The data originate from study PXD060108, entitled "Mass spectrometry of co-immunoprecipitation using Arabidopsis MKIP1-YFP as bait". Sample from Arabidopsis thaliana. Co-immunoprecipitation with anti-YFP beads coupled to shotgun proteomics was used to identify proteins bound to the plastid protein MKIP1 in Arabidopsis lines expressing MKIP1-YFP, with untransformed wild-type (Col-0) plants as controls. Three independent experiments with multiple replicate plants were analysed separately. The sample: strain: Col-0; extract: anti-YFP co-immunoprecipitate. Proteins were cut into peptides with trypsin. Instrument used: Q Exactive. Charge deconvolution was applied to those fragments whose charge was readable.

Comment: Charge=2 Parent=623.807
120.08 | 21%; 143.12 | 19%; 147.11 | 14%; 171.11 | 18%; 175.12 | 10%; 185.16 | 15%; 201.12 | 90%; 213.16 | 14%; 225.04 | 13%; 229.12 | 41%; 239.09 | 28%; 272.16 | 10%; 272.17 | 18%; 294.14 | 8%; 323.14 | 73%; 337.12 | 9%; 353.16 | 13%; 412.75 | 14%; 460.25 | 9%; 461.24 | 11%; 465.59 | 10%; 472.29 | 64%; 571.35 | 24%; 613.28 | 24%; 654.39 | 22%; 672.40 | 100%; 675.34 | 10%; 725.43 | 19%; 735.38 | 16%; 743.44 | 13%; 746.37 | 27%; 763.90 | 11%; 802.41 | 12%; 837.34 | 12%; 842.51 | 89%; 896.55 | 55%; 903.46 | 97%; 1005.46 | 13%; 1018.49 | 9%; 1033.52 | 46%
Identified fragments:
imm(F)	120.08
y1	147.11
a2	201.12
b2	229.12
y5	460.25
y7	735.38
y9	903.46
y10	1018.49
Suggested sequence: DLDPAFQGAGQK
P(correct): 90%
Modifications: none; Molecular formula: C54H83N15O19; Calculated mass: 1245.5990 Da; Intensity explained: 26%; Residues whose order the peaks leave open: D1-L2, P4-A5, F6-Q7, G8-Q11